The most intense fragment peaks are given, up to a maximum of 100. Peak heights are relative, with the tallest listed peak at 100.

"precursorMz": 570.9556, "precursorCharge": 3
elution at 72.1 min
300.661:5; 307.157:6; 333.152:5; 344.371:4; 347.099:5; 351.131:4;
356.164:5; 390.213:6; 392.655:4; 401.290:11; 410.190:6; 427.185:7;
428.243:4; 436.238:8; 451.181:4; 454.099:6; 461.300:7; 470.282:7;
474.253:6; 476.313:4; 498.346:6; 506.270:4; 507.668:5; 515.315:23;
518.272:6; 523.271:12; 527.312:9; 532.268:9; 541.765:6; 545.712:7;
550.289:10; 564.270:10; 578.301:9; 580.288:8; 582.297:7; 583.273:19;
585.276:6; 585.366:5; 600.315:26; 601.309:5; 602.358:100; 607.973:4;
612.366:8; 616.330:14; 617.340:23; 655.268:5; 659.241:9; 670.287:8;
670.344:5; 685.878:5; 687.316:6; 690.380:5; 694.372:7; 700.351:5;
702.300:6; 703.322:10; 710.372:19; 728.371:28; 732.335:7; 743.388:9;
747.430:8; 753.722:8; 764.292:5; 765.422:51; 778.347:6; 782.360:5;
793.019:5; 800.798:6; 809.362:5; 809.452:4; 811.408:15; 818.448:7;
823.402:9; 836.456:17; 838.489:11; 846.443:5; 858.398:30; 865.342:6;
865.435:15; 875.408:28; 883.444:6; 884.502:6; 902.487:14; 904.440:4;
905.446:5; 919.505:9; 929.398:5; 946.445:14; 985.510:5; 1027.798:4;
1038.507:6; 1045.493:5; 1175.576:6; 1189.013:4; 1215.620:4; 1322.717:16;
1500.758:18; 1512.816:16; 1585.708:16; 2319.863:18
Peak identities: 401.290 y(3)+, 602.358 y(5)+, 765.422 y(6)+, 836.456 y(7)+, 1500.758 y(12)+, 600.315 b(5)+, 300.661 b(5)++, 728.371 b(6)+, 875.408 b(7)+, 946.445 b(8)+, 818.448 y(7)-H2O+, 919.505 y(8)-CH4SO+, 1322.717 y(11)-CH4SO+, 582.297 b(5)-H2O+, 710.372 b(6)-H2O+, 811.408 b(7)-CH4SO+, 703.322 b(12)-H2O++, 390.213 int(NKF), 518.272 int(NKFQ)
Match: (-18.01)-EVNKFQM(+15.99)AYSNLLR (60%)

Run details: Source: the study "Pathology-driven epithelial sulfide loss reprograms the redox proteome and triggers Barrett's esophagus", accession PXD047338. Organism(s): Homo sapiens. Conditions of this sample: material: esophageal biopsy. The proteins had been digested by trypsin. Spectra were acquired on timsTOF Pro 2.